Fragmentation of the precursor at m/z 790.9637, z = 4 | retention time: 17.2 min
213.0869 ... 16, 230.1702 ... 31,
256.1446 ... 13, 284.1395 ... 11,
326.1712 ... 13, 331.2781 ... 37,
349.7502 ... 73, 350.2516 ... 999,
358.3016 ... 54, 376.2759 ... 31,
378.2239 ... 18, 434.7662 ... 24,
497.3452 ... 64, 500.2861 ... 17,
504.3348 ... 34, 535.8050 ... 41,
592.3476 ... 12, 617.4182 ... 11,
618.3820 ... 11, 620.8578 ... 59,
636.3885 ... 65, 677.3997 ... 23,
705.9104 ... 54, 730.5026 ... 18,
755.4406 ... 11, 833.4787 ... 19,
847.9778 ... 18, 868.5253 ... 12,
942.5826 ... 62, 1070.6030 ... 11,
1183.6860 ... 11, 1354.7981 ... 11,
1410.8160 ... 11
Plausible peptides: {"(+229.16)-FGLAHLMALGLGPWLAVEIPDLIQK(+229.16)": "99%"}
Theoretical neutral mass: 3159.8288 Da; Mass error: -1.0 ppm; Intensity explained: 27%; Bonds covered: 14 of 24; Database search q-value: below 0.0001; Measured neutral mass: 3159.826 Da; Residues whose order the peaks leave open: F1-A4, P13-I19, P20-D21
Explained peaks: 230.1702 [cleaved tag]; 326.1712 [int. IPD]; 376.2759 [y1]; 378.2239 [b5^2]; 434.7662 [b6^2]; 500.2861 [b7^2]; 504.3348 [y2]; 535.8050 [b8^2]; 592.3476 [b9^2]; 617.4182 [y3]; 618.3820 [b4]; 620.8578 [b10^2]; 677.3997 [b11^2]; 705.9104 [b12^2]; 730.5026 [y4]; 755.4406 [b5]; 868.5253 [b6]; 942.5826 [y6]; 1070.6030 [b8]; 1183.6860 [b9]; 1410.8160 [b12]

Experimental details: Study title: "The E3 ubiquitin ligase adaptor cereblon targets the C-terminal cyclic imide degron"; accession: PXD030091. The study covers Homo sapiens and Bos taurus. Enzyme used for proteolysis: trypsin. The instrument in this experiment was Orbitrap Fusion Lumos; ions were fragmented by HCD.